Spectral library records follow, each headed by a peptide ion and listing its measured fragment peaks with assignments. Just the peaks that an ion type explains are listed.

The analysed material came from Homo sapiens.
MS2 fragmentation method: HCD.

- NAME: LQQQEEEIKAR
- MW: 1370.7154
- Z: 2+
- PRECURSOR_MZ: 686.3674
1130.583 : 999 [y9]
242.151 : 810 [b2]
557.285 : 804 [y9-NH3 2+]
1002.528 : 666 [y8]
874.466 : 595 [y7]
556.790 : 491 [y9-H2O 2+]
621.315 : 471 [y10-NH3 2+]
745.422 : 387 [y6]
374.252 : 305 [y3]
371.231 : 278 [internal EIK]
487.337 : 278 [y4]
620.822 : 262 [y10-H2O 2+]
225.124 : 256 [b2-NH3]
565.796 : 255 [y9 2+]
616.383 : 242 [y5]
500.273 : 238 [internal EEIK]
246.157 : 234 [y2]
370.211 : 219 [b3]
257.125 : 204 [internal QQ]
985.501 : 194 [y8-NH3]
629.824 : 185 [y10 2+]
175.120 : 148 [y1]
984.515 : 119 [y8-H2O]
677.856 : 86 [p-NH3 2+]
856.457 : 84 [y7-H2O]
259.094 : 66 [internal EE]
$$$$
Est. probability: 0.99

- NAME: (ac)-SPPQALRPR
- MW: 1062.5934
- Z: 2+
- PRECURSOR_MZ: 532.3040
467.782 : 999 [y8 2+]
523.299 : 697 [p-H2O 2+]
419.255 : 185 [y7 2+]
837.503 : 127 [y7]
199.107 : 78 [a2]
459.270 : 66 [y8-NH3 2+]
410.743 : 62 [y7-NH3 2+]
820.478 : 61 [y7-NH3]
272.171 : 61 [y2]
175.119 : 43 [y1]
740.450 : 34 [y6]
209.092 : 33 [b2-H2O]
306.142 : 27 [b3-H2O]
612.394 : 26 [y5]
595.367 : 26 [y5-NH3]
774.424 : 24 [b7-H2O]
505.243 : 23 [b5-H2O]
226.118 : 22 [internal PQ]
227.103 : 17 [b2]
723.421 : 17 [y6-NH3]
541.356 : 16 [y4]
370.729 : 15 [y6 2+]
434.204 : 15 [b4-H2O]
889.486 : 14 [b8]
255.145 : 13 [y2-NH3]
297.155 : 13 [internal PQA]
157.134 : 13 [internal AL-CO]
185.128 : 13 [internal AL]
663.392 : 13 [internal PPQALR]
$$$$
Est. probability: 0.99

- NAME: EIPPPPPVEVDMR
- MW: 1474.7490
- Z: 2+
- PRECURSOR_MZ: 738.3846
617.321 : 999 [y11 2+]
520.268 : 850 [y9 2+]
306.161 : 807 [y2]
568.794 : 695 [y10 2+]
1039.528 : 570 [y9]
471.741 : 475 [y8 2+]
1136.583 : 236 [y10]
942.474 : 233 [y8]
845.421 : 196 [y7]
195.114 : 188 [internal PP]
215.140 : 111 [a2]
637.321 : 107 [internal PPVEVD]
423.214 : 84 [y7 2+]
167.119 : 82 [internal PP-CO]
1233.635 : 67 [y11]
243.135 : 61 [b2]
175.120 : 35 [y1]
649.301 : 35 [y5]
292.166 : 31 [internal PPP]
197.129 : 25 [internal PV]
540.269 : 23 [internal PVEVD]
748.367 : 20 [y6]
340.189 : 10 [b3]
289.134 : 10 [y2-NH3]
$$$$
Est. probability: 0.99